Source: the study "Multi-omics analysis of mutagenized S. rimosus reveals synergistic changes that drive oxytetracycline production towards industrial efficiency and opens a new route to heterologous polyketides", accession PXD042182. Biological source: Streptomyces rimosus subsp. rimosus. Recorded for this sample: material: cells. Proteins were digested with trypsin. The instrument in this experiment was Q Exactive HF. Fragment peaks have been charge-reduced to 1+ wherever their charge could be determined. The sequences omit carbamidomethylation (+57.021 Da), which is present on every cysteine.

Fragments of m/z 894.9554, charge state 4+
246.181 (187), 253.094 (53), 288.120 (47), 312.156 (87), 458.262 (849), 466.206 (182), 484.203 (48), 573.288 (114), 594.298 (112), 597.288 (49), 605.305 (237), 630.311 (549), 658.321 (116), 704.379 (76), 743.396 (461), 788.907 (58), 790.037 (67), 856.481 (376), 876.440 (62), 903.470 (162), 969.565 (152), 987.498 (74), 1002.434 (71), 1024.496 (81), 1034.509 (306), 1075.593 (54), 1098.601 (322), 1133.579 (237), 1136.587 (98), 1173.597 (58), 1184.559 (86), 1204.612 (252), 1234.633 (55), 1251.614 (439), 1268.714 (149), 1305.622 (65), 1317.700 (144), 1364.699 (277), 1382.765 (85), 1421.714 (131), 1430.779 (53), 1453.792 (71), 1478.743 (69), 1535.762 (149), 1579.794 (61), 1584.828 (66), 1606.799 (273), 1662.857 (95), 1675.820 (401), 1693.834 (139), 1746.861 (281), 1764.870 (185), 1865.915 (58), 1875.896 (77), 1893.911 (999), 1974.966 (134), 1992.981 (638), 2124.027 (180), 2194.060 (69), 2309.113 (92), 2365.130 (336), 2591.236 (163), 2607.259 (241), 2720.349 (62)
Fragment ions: 246.181 = y2 | 253.094 = b2 | 288.120 = int(SAE) | 312.156 = int(PDV) | 458.262 = y4 | 466.206 = b4 | 573.288 = y5 | 594.298 = b5 | 630.311 = y6 | 658.321 = int(PANFLD) | 743.396 = y7 | 856.481 = y8 | 876.440 = b8 | 969.565 = y9 | 1098.601 = y10 | 1136.587 = b10 | 1251.614 = b11 | 1268.714 = y12 | 1364.699 = b12 | 1382.765 = y13 | 1421.714 = b13 | 1453.792 = y14 | 1478.743 = b14 | 1535.762 = b15 | 1584.828 = y15 | 1606.799 = b16 | 1662.857 = y33(2+) | 1675.820 = b17-H2O | 1693.834 = b17 | 1746.861 = b18-H2O | 1764.870 = b18 | 1865.915 = a19 | 1875.896 = b19-H2O | 1893.911 = b19 | 1974.966 = b20-H2O | 1992.981 = b20 | 2124.027 = b21 | 2309.113 = b23 | 2591.236 = b26-NH3
Possible sequences:
1) HDNVKPANFLDIGGGASAEVMANGLEIILGDPDVK | 99%
PTMs: none | Source protein: Succinate--CoA ligase [ADP-forming] subunit beta (sucC, A0ABY3Z1Y8) | Organism: Streptomyces rimosus | Measured neutral mass: 3575.792 Da